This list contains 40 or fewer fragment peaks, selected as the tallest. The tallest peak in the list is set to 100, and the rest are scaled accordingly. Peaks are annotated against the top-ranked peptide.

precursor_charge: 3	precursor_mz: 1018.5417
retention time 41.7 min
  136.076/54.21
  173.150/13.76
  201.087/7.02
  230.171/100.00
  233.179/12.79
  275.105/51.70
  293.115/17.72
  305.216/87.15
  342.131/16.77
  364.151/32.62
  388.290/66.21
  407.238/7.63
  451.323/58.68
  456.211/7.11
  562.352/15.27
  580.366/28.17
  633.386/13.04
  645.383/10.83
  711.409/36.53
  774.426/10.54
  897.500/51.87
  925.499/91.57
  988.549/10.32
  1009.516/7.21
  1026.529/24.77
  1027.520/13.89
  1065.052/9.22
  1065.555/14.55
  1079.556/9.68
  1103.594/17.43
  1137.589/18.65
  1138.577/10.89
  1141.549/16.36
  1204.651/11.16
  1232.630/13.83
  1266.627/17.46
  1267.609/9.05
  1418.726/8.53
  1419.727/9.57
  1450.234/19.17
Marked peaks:
b5: 925.499
whole tag: 305.216
y1: 451.323
immonium Y: 136.076
y4: 897.500
b2-H2O: 275.105
y3: 711.409
b3: 364.151
y2: 580.366
y5: 1026.529
b7: 1137.589
b2: 293.115
b8: 1266.627
internal PDE: 342.131
y6: 1141.549
y2-H2O: 562.352
y12 2+ isotope: 1065.555
y12 2+: 1065.052
y5-NH3: 1009.516
internal AE: 201.087
Ranking:
1) (+42.01)-SYAEK(+304.21)PDEITK(+304.21)DEWMEK(+304.21) (99%)
Formula: C118[13C]21H216N24[15N]6O43S | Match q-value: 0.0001 | Protein match: Glucose-induced degradation protein 8 homolog (Gid8, Q9D7M1) | Protein positions: 2-18 | Organism: Mus musculus | Residues the ladder does not order: S1-Y2, E4-K5, P6-D7, I9-K11

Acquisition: The sample was prepared from Mus musculus. Experimental condition: material: medial prefrontal cortex. The protease used was trypsin. Instrument | Orbitrap Fusion Lumos.